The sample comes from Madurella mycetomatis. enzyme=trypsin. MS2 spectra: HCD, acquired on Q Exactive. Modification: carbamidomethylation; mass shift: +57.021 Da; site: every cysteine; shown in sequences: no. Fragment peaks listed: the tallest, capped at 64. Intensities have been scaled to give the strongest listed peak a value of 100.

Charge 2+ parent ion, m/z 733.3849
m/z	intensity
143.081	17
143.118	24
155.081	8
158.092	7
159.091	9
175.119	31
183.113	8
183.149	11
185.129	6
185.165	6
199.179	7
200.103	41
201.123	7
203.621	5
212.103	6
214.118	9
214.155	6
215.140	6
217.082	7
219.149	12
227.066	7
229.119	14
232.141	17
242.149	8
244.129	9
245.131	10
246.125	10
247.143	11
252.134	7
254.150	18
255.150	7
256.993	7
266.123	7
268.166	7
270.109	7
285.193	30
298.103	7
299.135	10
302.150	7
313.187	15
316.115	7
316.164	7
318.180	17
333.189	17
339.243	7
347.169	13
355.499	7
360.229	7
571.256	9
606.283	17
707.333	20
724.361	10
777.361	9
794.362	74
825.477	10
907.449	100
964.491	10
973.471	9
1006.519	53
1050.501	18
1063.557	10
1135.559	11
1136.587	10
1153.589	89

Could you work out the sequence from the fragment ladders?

The uncharged mass of the precursor at m/z 733.3849 (2+) is 1464.755 Da.

Stepping through the y ions from the C-terminus, beginning from water plus a proton (19.018):
y1 175.119: +156.101 = R
y3 333.189: +158.070 = possibly A + S, or G + T
y? 606.283: +273.094 = possibly S + W
y? 707.333: +101.050 = T
y? 794.362: +87.029 = S
y? 907.449: +113.087 = L/I
y? 1006.519: +99.070 = V
y? 1153.589: +147.070 = F
The whole peptide (MH+) lies 312.17 above the last y ion, matching an unresolved gap

For the b series, read from the N-terminus and start from a proton (1.007):
b2 143.081: +142.074 = perhaps A + A
b3 200.103: +57.022 = G
b4 313.187: +113.084 = L/I

What the steps support is <gap 142.074>GLFVLST<gap 273.094><gap 158.070>R; they leave the rest open. Read L as L or I.

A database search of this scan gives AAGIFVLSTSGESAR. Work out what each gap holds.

Gap 142.074 -> AA (142.074)
Gap 273.094 -> SGE (273.096)
Gap 158.070 -> SA (158.069)
Calculated mass 1464.757 Da; observed 1464.755 Da.

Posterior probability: 99%
Matched peaks: 143.081 is b2; 158.092 is y1-17; 175.119 is y1; 183.113 is LS-18 internal; 200.103 is b3; 201.123 is LS internal; 217.082 is ES internal; 219.149 is FV-28 internal; 242.149 is AGI internal; 247.143 is FV internal; 285.193 is a4; 313.187 is b4; 316.164 is y3-17; 318.180 is GIF internal; 333.189 is y3; 360.229 is IFV internal; 606.283 is y6; 707.333 is y7; 794.362 is y8; 907.449 is y9; 1006.519 is y10; 1153.589 is y11